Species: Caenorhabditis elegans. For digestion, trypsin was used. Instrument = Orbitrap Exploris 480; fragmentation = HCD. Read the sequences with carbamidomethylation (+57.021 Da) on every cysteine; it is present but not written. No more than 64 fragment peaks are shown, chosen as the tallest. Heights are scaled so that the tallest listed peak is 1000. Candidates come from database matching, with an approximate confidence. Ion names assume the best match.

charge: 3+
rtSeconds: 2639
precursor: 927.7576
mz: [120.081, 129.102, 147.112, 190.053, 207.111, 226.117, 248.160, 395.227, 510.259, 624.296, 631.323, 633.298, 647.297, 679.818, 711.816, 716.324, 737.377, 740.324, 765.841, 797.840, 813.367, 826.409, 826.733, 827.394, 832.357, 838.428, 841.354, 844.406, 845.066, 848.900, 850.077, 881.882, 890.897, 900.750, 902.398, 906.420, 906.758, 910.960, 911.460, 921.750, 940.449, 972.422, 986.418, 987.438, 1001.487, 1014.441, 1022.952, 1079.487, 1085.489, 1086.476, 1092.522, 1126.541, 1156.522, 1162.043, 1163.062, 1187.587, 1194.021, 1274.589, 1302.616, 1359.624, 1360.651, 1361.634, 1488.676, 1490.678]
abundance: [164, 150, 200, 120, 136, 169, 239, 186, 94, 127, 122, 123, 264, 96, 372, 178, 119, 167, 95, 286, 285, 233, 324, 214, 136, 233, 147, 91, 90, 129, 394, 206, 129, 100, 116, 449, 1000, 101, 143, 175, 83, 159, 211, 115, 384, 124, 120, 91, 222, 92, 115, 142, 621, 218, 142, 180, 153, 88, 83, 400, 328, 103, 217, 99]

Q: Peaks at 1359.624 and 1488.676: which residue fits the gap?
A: Subtraction gives 129.052, which matches the residue mass of glutamate (E) (129.043).

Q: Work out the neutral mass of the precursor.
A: The m/z less the proton mass (1.00728), all multiplied by 3, is 2780.251 Da.

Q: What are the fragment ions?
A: imm. F 120.081, y_1-18 129.102, y_1 147.112, b_1 190.053, y_2 248.160, y_3 395.227, y_4 510.259, y_5 624.296, b_11^2 647.297, b_12^2 711.816, y_6 737.377, b_13^2 740.324, b_14^2 797.840, y_14^2 813.367, b_15-18^2 832.357, y_7 838.428, b_15^2 841.354, y_15^2 848.900, b_16-18^2 881.882, b_16^2 890.897, precursor-64^3 906.420, precursor-64^3 iso1 906.758, precursor-18^3 921.750, b_17^2 972.422, b_8 986.418, y_8 1001.487, b_18-17^2 1014.441, b_18^2 1022.952, b_19^2 1079.487, b_9 1085.489, b_10-64 1092.522, b_10 1156.522, y_10 1187.587, b_21^2 1194.021, y_11 1302.616, y_12 1359.624, y_13 1488.676

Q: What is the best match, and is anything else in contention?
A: (ac)-M(ox)DPIREGEVAHEGDSVYTLNDFTK
Confidence: confident

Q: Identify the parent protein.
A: Cyclin-dependent kinase 1 (cdk-1, P34556), residues 1 to 24.

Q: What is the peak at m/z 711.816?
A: The ion b_12^2 accounts for m/z 711.816: the first 12 residues (MDPIREGEVAHE), charge 2+.

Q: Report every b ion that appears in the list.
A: b1, b8, b9, b10, b11, b12, b13, b14, b15, b16, b17, b18, b19 and b21.